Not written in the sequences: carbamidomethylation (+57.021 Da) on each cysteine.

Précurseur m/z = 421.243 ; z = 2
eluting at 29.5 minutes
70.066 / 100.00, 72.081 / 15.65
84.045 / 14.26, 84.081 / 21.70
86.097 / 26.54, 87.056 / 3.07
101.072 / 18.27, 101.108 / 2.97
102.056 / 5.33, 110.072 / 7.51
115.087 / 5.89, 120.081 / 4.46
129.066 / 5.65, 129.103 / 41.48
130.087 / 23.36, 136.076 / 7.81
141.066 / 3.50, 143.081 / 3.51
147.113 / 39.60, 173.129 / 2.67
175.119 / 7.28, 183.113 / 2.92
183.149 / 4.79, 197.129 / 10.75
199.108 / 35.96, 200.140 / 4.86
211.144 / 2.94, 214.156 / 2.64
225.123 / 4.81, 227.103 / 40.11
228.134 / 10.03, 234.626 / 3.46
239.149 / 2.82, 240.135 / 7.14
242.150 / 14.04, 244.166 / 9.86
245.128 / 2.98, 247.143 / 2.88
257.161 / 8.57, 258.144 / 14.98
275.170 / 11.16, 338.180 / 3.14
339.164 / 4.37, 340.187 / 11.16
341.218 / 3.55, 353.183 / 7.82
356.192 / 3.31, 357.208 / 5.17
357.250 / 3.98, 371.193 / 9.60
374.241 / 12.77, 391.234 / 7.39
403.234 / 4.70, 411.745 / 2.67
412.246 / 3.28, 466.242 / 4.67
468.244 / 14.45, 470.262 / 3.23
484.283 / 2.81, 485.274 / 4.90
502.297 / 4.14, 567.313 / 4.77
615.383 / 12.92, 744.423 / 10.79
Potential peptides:
* PEIQVQK [99%]
Monoisotopic mass: 840.4705 Da
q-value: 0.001
From protein: Ribosome-binding protein 1 (tcc-1, Q9GRZ9)
Observed mass: 840.471 Da
Order not shown by the fragments: none
What each peak is: {"147.11": "y_1", "275.17": "y_2", "374.24": "y_3", "502.30": "y_4", "615.38": "y_5", "744.42": "y_6", "227.10": "b_2", "340.19": "b_3", "468.24": "b_4", "567.31": "b_5", "129.10": "y_1-H2O", "130.09": "y_1-NH3", "257.16": "y_2-H2O", "258.14": "y_2-NH3", "357.21": "y_3-NH3", "485.27": "y_4-NH3", "199.11": "a_2", "200.14": "internal QV-CO", "214.16": "internal IQ-CO", "228.13": "internal QV", "242.15": "internal IQ", "341.22": "internal IQV", "353.18": "internal EIQ-H2O", "356.19": "internal QVQ", "371.19": "internal EIQ", "470.26": "internal EIQV", "70.07": "immonium P", "72.08": "immonium V", "84.05": "immonium E-H2O", "84.08": "immonium K-NH3", "86.10": "immonium L/I", "101.07": "immonium Q", "101.11": "immonium K", "102.06": "immonium E"}

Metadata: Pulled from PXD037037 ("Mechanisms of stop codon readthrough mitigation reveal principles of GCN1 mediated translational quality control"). The study's record names Caenorhabditis elegans and Homo sapiens. Protease used: trypsin. Fragmentation was carried out by HCD, with Q Exactive HF as the instrument.